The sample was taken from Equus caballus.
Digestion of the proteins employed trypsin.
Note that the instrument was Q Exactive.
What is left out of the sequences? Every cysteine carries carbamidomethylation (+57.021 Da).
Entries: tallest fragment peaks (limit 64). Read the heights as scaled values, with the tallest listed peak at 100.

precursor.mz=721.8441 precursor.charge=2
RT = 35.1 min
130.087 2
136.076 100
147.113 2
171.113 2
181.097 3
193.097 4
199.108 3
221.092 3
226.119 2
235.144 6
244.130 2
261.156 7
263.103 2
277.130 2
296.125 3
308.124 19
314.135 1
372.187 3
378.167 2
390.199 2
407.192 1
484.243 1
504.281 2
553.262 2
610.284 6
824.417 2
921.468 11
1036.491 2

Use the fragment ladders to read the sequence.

The precursor, m/z 721.8441 with charge state 2+, has neutral mass 1441.674 Da.

y series, read from the C-terminus, starting from water plus a proton (19.018):
y1 147.113: +128.095 = K
y2 261.156: +114.043 = N
y3 390.199: +129.043 = E
y4 553.262: +163.063 = Y
y5 610.284: +57.022 = G
y7 824.417: +214.133 = possibly L/I + T
y8 921.468: +97.051 = P
y9 1036.491: +115.023 = D
Going from the last y ion to the whole peptide (MH+): 406.19 = an unassigned stretch

Reading the b ions from the N-terminus, with a proton (1.007) as the start:
b? 308.124: +307.117 = possibly C(+57.02) + F
b? 407.192: +99.068 = V

That gives {307.117}VDP{214.133}GYENK; these steps do not settle the rest.

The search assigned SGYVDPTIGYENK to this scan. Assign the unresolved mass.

SGY weighs 307.117, for the gap of 307.117.
TI weighs 214.132, for the gap of 214.133.
Calculated mass 1441.673 Da; observed 1441.674 Da.

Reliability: 0.99
Fragment ions:
130.087  y1-NH3
136.076  imm Y
147.113  y1
171.113  internal IG
181.097  internal PT-H2O
193.097  internal GY-CO
199.108  internal PT
221.092  internal GY
244.130  y2-NH3
261.156  y2
296.125  internal DPT-H2O
308.124  b3
314.135  internal DPT
372.187  y3-H2O
378.167  internal YVD
390.199  y3
407.192  b4
553.262  y4
610.284  y5
824.417  y7
921.468  y8
1036.491  y9